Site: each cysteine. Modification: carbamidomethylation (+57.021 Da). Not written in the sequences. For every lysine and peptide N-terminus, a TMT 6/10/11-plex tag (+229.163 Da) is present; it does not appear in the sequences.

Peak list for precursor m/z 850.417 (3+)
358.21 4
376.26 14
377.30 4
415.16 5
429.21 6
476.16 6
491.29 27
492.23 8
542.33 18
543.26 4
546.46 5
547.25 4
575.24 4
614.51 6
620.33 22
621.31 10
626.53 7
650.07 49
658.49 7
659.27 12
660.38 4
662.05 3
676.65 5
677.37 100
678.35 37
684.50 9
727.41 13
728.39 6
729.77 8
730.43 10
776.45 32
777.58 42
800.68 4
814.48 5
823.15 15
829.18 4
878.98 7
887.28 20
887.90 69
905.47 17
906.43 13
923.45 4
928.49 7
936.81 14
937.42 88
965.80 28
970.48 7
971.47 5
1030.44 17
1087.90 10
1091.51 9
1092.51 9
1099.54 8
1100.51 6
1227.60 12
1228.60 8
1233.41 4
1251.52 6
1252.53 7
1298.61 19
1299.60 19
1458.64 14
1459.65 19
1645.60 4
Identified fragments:
m/z 376.26: y1
m/z 491.29: y2
m/z 620.33: y3
m/z 677.37: y4
m/z 776.45: y5
m/z 905.47: y6
m/z 1091.51: y7
m/z 546.46: y7(2+)
m/z 1251.52: y8
m/z 662.05: y9(2+)
m/z 429.21: b2
m/z 542.33: b3
m/z 727.41: b5
m/z 970.48: b8
m/z 1099.54: b9
m/z 1227.60: b10
m/z 614.51: b10(2+)
m/z 1298.61: b11
m/z 650.07: b11(2+)
m/z 1458.64: b12
m/z 729.77: b12(2+)
m/z 823.15: b13(2+)
m/z 887.90: b14(2+)
m/z 937.42: b15(2+)
m/z 965.80: b16(2+)
m/z 1030.44: b17(2+)
m/z 659.27: y4-H2O
m/z 377.30: y1 iso1
m/z 492.23: y2 iso1
m/z 543.26: b3 iso1
m/z 621.31: y3 iso1
m/z 678.35: y4 iso1
m/z 728.39: b5 iso1
m/z 971.47: b8 iso1
m/z 1100.51: b9 iso1
m/z 1228.60: b10 iso1
m/z 1299.60: b11 iso1
Ranking: {"QALGQGGEEQACWEVGEDK": "99%"}
PTMs: only the fixed ones | Formula: C102[13C]8H171N27[15N]2O38S | Theoretical neutral mass: 2548.2270 Da | Intensity explained: 76% | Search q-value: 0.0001 | Protein: Rho GTPase-activating protein 30 (ARHGAP30, Q7Z6I6) | Protein's organism: Homo sapiens

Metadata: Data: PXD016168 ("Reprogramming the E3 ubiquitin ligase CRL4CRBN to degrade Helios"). The sample analysed here came from Homo sapiens. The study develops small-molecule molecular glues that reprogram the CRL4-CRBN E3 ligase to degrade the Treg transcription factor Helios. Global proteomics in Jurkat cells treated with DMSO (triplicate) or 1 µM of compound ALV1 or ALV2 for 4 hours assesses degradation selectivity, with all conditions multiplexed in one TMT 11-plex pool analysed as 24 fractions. Sample conditions: run type: fraction series; strain: Jurkat; material: cells; health: T-cell acute lymphoblastic leukemia cell line; time: 4 hours; tmt channels: vehicle (DMSO) x3, ALV1 1 µM, ALV2 1 µM; fraction: 6. Digested with trypsin. Instrument used: Orbitrap Fusion Lumos. Fragmentation used: CID. Fragment tolerance: 0.5 m/z.